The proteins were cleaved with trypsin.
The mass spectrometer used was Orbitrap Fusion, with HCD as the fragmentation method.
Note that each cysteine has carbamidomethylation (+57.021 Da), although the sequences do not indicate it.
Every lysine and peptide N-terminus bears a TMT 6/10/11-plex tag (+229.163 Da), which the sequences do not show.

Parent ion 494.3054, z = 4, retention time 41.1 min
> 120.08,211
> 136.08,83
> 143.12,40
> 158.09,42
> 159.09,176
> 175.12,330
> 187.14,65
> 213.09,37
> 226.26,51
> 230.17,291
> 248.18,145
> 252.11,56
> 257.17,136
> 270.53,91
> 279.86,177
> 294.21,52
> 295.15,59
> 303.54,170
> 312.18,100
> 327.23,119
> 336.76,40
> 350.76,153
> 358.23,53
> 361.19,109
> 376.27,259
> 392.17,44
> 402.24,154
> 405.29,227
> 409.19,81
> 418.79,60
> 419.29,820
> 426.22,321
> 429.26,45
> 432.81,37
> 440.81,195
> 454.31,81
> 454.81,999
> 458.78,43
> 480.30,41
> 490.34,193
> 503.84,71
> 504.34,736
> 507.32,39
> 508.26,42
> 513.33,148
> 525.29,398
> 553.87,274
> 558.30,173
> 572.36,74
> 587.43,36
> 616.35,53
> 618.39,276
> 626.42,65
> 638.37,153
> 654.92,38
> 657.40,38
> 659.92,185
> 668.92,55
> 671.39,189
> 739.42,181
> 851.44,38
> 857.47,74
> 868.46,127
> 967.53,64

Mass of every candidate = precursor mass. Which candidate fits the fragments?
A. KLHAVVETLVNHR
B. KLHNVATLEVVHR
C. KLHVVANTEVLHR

Answer: A (KLHAVVETLVNHR). Matched b and y ions by option: 19 for A, 7 for B and 9 for C.

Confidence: 99%
Labelled peaks: 158.09 is y1-NH3; 175.12 is y1; 230.17 is cleaved tag; 252.11 is int(NH); 279.86 is b3+++; 294.21 is b1++; 295.15 is y2-NH3; 303.54 is b4+++; 312.18 is y2; 350.76 is b2++; 409.19 is y3-NH3; 419.29 is b3++; 426.22 is y3; 454.81 is b4++; 504.34 is b5++; 508.26 is y4-NH3; 525.29 is y4; 553.87 is b6++; 587.43 is b1; 618.39 is b7++; 638.37 is y5; 659.92 is b8-H2O++; 668.92 is b8++; 739.42 is y6; 851.44 is y7-NH3; 868.46 is y7; 967.53 is y8